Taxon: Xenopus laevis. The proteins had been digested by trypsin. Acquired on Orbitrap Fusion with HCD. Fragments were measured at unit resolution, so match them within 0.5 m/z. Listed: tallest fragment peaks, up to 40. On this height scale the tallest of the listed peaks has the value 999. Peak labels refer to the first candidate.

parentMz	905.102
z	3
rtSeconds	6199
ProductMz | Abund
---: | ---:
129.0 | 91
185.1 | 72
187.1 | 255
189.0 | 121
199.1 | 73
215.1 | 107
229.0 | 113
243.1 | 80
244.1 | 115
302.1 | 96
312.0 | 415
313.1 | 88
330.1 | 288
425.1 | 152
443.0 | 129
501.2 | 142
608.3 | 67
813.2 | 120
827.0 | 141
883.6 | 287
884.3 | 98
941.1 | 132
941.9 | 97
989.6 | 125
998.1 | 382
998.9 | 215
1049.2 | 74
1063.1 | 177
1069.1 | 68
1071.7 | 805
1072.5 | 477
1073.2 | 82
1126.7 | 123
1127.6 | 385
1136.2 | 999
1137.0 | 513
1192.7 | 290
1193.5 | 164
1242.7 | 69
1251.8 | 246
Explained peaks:
- y4, 501.2
- y14++, 827.0
- y16++ +DI, 941.1
- y17++ +N, 998.1
- y18++ +F, 1071.7
- y19++ +E, 1136.2
- y20++ +L, 1192.7
- b2 +[+42.0106]-AD, 229.0
- b3 +T, 330.1
- b4 +L, 443.0
- b18++, 1049.2
- b3-H2O, 312.0
- b4-H2O, 425.1
- a3, 302.1
- y15++ or b15++, 883.6
Suggested sequence: [+42.0106]-ADTLEFNDIYQEVKGSMNDGRLR (fairly confident, 90%)
Modified residues: acetylation on the N-terminus | Intensity explained: 52% | Cleavages seen: 9 of 22 | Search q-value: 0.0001 | Measured neutral mass: 2712.284 Da | Residues whose order the peaks leave open: A1-D2, D8-I9, Y10-N18, G20-R23